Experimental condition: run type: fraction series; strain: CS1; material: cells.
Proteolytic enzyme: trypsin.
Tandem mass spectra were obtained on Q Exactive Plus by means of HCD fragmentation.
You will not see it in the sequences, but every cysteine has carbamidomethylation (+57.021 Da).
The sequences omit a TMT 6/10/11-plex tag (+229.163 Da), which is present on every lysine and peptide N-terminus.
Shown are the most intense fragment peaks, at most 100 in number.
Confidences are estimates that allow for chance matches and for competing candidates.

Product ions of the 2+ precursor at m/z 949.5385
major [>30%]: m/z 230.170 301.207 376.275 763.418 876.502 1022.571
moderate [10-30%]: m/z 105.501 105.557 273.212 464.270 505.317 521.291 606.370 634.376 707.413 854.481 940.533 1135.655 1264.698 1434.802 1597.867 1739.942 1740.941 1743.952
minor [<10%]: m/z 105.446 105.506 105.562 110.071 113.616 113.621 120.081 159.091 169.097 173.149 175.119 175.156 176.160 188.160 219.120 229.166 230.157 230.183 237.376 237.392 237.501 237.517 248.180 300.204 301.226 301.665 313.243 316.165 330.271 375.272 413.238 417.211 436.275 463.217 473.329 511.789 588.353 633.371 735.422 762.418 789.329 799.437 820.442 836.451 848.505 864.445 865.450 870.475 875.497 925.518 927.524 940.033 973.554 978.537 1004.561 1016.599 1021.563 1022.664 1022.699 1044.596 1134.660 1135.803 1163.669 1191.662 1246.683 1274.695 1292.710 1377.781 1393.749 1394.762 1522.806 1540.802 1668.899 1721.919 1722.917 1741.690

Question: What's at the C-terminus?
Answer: That is lysine (K).

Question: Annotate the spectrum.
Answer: 120.08 Imm-F; 169.10 int(PA); 230.17 tag ion; 273.21 a1; 301.21 b1; 316.17 int(PAF); 376.28 y1; 413.24 int(GLEL); 417.21 int(PAFT); 436.28 a2; 463.22 int(YGLE); 464.27 b2; 505.32 y2; 511.79 y7^2+; 521.29 b3; 588.35 y3-18; 606.37 y3; 634.38 b4; 707.41 y4; 735.42 a5; 763.42 b5; 799.44 y12^2+; 848.51 a6; 854.48 y5; 876.50 b6; 925.52 y6; 940.53 precursor-18^2+; 973.55 b7; 1004.56 y7-18; 1016.60 a8; 1022.57 y7; 1044.60 b8; 1135.66 y8; 1163.67 a9; 1191.66 b9; 1246.68 y9-18; 1264.70 y9; 1274.70 b10-18; 1292.71 b10; 1377.78 y10; 1393.75 b11; 1394.76 b11 isotope; 1434.80 y11; 1522.81 b12; 1597.87 y12

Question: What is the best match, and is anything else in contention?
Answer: AYGLELPAFTTEK
ID confidence: confident, 99%

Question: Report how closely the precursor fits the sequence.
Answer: Compared with the calculated m/z (949.5374), the error amounts to +1.2 ppm.

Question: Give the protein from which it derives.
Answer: Molybdopterin-dependent oxidoreductase (DQK91_09125, A0A6P1ZGC5), residues 42 to 54.